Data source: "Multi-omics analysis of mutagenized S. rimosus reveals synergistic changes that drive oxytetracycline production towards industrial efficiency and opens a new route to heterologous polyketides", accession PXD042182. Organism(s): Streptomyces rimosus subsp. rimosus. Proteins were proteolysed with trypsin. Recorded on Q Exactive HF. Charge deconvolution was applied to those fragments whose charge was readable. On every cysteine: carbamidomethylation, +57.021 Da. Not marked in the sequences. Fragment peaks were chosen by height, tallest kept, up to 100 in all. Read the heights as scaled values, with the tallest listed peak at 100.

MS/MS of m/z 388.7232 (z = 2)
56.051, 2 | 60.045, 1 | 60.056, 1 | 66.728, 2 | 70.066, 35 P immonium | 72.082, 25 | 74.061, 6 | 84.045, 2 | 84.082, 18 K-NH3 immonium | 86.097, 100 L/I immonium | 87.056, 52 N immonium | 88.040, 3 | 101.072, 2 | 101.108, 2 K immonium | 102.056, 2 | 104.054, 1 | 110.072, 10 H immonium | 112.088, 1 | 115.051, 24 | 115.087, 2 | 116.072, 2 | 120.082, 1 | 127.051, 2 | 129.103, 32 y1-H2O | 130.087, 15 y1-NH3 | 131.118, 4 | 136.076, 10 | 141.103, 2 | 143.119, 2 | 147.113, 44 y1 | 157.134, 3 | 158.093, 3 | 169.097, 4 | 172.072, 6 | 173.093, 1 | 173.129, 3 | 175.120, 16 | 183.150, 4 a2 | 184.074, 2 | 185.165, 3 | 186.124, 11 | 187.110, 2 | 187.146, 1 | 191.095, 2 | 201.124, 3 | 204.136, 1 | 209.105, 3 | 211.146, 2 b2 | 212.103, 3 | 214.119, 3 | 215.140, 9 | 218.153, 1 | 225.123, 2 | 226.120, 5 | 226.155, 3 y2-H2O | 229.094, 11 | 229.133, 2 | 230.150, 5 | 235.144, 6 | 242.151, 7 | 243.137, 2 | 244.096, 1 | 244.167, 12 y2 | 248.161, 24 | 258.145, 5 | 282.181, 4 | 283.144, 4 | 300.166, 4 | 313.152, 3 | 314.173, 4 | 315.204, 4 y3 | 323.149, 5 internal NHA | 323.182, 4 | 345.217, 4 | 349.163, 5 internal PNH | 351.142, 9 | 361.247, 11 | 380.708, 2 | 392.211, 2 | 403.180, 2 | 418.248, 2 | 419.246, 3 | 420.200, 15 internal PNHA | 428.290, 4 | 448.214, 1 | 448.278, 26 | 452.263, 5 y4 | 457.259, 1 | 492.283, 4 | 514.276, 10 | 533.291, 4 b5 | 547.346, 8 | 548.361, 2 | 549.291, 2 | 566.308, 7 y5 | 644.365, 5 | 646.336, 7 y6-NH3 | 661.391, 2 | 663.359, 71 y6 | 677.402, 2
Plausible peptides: {"LPNHAPK": "95%"}
Modifications: none
Chemical formula: C35H57N11O9
Error: -2.9 ppm
Matched intensity: 55%
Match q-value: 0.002
Source protein: Peptidyl-prolyl cis-trans isomerase (cypB, A0ABY3Z7H8)
Location: 21-27
Taxon: Streptomyces rimosus
Peptide ends: one end was not made by the enzyme
Residues whose order the peaks leave open: none